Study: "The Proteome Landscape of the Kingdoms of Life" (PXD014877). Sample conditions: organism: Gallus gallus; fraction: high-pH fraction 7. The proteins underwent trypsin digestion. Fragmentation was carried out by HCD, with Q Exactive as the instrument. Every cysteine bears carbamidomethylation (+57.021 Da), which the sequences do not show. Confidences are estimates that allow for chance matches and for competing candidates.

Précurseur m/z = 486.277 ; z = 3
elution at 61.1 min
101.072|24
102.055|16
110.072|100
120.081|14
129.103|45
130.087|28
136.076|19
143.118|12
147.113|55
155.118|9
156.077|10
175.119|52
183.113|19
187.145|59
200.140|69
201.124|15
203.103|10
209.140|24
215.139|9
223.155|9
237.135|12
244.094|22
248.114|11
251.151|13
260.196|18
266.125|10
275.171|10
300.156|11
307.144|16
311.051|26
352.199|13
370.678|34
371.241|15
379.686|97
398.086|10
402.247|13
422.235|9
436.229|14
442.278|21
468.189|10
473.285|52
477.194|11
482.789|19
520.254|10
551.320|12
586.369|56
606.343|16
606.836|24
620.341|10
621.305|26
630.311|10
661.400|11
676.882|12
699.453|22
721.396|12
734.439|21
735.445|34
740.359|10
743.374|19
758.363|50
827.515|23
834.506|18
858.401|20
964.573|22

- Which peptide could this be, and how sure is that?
    NIQHHQILAINR, probability 99%

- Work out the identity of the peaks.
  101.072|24 immonium Q
102.055|16 ?
110.072|100 immonium H
120.081|14 ?
129.103|45 ?
130.087|28 ?
136.076|19 ?
143.118|12 ?
147.113|55 ?
155.118|9 ?
156.077|10 ?
175.119|52 y1
183.113|19 ?
187.145|59 ?
200.140|69 a2
201.124|15 ?
203.103|10 ?
209.140|24 ?
215.139|9 ?
223.155|9 ?
237.135|12 ?
244.094|22 ?
248.114|11 ?
251.151|13 ?
260.196|18 ?
266.125|10 int. QH
275.171|10 ?
300.156|11 ?
307.144|16 b5-17(2+)
311.051|26 ?
352.199|13 ?
370.678|34 b6-18(2+)
371.241|15 ?
379.686|97 b6(2+)
398.086|10 ?
402.247|13 y3
422.235|9 ?
436.229|14 b7(2+)
442.278|21 ?
468.189|10 ?
473.285|52 y4
477.194|11 ?
482.789|19 y8(2+)
520.254|10 ?
551.320|12 y9(2+)
586.369|56 y5
606.343|16 ?
606.836|24 y10-17(2+)
620.341|10 ?
621.305|26 ?
630.311|10 b5
661.400|11 ?
676.882|12 ?
699.453|22 y6
721.396|12 ?
734.439|21 ?
735.445|34 ?
740.359|10 b6-18
743.374|19 ?
758.363|50 b6
827.515|23 y7
834.506|18 ?
858.401|20 ?
964.573|22 y8